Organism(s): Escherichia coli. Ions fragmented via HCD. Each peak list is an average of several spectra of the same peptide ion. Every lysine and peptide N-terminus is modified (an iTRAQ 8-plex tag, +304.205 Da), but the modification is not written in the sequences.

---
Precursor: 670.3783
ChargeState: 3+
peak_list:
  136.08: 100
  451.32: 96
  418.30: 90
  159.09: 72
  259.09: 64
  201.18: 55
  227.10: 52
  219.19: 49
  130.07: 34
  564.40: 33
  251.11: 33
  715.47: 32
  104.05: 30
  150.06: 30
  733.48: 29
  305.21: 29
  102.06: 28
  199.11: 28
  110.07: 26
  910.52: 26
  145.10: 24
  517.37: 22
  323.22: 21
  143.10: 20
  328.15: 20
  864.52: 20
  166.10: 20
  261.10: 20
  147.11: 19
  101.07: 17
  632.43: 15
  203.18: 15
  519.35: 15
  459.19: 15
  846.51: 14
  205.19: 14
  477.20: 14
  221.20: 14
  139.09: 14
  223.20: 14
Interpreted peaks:
451.32 y1 +K
564.40 y2 +L
418.30 b1 +I
517.37 b2 +V
910.52 b5 +TYE
102.06 imm(E)
136.08 imm(Y)
159.09 imm(W)
305.21 cleaved tag
Interpretation: IVTYEWGEYLK
Probability correct: 0.99
PTMs: only the fixed ones; Calculated mass: 2008.1131 Da; Source protein: Dipeptide-binding protein (dppA, P23847); Position in protein: 409-419; Order not fixed by the main ion series: T3-E5, W6-Y9